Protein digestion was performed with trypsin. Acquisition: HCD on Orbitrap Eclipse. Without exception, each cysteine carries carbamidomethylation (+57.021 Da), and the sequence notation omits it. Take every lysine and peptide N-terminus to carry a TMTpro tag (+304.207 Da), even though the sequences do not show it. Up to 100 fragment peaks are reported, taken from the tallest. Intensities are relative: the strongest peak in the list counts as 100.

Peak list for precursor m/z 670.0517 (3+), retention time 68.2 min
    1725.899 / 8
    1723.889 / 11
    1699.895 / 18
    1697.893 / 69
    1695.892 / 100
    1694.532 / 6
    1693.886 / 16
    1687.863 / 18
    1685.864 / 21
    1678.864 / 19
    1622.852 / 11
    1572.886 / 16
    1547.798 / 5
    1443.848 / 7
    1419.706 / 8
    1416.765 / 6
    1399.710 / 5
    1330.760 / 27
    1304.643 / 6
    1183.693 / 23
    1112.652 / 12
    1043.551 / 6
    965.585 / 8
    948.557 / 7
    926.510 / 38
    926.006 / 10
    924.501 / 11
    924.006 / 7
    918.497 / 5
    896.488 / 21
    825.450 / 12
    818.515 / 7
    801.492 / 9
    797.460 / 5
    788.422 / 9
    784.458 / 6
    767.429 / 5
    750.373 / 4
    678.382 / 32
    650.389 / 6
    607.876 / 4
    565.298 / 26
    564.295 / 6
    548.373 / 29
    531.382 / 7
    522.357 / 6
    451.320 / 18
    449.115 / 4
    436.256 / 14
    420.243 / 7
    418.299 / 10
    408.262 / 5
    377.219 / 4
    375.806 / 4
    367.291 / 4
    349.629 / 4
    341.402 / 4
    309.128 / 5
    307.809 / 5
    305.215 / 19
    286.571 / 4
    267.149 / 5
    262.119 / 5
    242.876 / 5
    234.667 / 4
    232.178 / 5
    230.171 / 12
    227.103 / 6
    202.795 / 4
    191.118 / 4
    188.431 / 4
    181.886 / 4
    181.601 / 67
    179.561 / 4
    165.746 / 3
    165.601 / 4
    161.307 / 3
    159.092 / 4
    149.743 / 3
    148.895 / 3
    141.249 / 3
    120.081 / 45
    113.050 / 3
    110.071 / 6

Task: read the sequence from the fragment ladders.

The precursor at m/z 670.0517, charge 3+, has a neutral mass of 2007.133 Da.

Beginning at water plus a proton (19.018), read the y ions from the C-terminus:
y1 451.320: +432.302 = K(+304.21)
y2 548.373: +97.053 = P
y4 818.515: +270.142 = possibly N + R
y5 965.585: +147.070 = F
y6 1112.652: +147.067 = F
y7 1183.693: +71.041 = A
y8 1330.760: +147.067 = F
y9 1443.848: +113.088 = L/I
y10 1572.886: +129.038 = E
Delta mass, final y ion to intact peptide (MH+): 435.25 = M with the terminal +304.21

b ladder, read from the N-terminal end, beginning with a proton (1.007):
b1 436.256: +435.249 = M with the terminal +304.21
b2 565.298: +129.042 = E
b3 678.382: +113.084 = L/I
b4 825.450: +147.068 = F
b5 896.488: +71.038 = A
b6 1043.551: +147.063 = F

The steps fix MELFAFF(270.142 Da)PK, where a mass stands for residues that they leave open. Any L could be I.

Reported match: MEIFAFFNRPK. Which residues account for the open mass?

270.142 = NR (calculated 270.144)
The whole peptide comes to 2007.126 Da, against 2007.133 measured.

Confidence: secure, 99%
Peak assignments: immonium F at 120.081, cleaved tag at 305.215, a1 at 408.262, b1 at 436.256, y1 at 451.320, y2 at 548.373, b2 at 565.298, a3 at 650.389, b3 at 678.382, a4 at 797.460, y4-NH3 at 801.492, y4 at 818.515, b4 at 825.450, b5 at 896.488, y5-NH3 at 948.557, y5 at 965.585, b6 at 1043.551, y6 at 1112.652, y7 at 1183.693, y8 at 1330.760, y9 at 1443.848, y10 at 1572.886